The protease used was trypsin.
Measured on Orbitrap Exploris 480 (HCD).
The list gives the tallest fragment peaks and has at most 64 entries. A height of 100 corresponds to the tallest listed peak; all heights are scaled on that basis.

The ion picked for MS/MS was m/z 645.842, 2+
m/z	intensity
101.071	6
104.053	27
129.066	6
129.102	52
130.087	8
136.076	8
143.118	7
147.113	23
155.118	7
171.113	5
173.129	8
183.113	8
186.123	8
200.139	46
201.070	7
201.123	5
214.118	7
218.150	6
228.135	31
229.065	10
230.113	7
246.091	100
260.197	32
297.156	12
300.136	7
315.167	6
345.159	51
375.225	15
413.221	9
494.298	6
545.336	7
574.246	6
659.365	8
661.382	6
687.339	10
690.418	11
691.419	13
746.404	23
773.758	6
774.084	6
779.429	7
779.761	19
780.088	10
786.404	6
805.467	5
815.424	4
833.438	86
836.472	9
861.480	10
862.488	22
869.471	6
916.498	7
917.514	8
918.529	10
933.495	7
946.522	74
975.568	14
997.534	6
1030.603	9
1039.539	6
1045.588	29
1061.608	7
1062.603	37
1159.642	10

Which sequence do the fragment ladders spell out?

Since the precursor at m/z 645.842 has charge 2+, its neutral mass is 1289.669 Da.

y-ion series, C-terminus onward, starting at 19.018 (water plus a proton):
y1 147.113: +128.095 = K
y2 260.197: +113.084 = L/I
y3 375.225: +115.028 = D
y5 545.336: +170.111 = a mass that would fit A + V, or G + L/I
y6 659.365: +114.029 = N
y7 746.404: +87.039 = S
y8 833.438: +87.034 = S
y9 946.522: +113.084 = L/I
y10 1045.588: +99.066 = V
y11 1159.642: +114.054 = N
MH+ - last y ion: 131.03 = M

b ladder, read from the N-terminal end, beginning with a proton (1.007):
b2 246.091: +245.084 = a mass that would fit M + N
b3 345.159: +99.068 = V

What the steps support is MNVLSSN[170.111 Da]DLK; they leave the rest open. Mass does not tell L from I, so L stands for either.

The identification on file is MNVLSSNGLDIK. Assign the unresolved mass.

170.111 Da is GL, whose residues add up to 170.106.
Total: 1289.665 Da calculated, 1289.669 Da from the precursor.

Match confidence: very strong
Labelled peaks: 104.05 imm. M, 129.10 y1-H2O, 130.09 y1-NH3, 143.12 int(GL-CO), 147.11 y1, 171.11 int(GL), 173.13 int(LS-CO), 183.11 int(LS-H2O), 186.12 int(NV-CO), 201.12 int(LS), 214.12 int(NV), 229.07 b2-NH3, 246.09 b2, 260.20 y2, 345.16 b3, 375.23 y3, 545.34 y5, 659.37 y6, 746.40 y7, 815.42 y8-H2O, 833.44 y8, 946.52 y9, 1045.59 y10, 1159.64 y11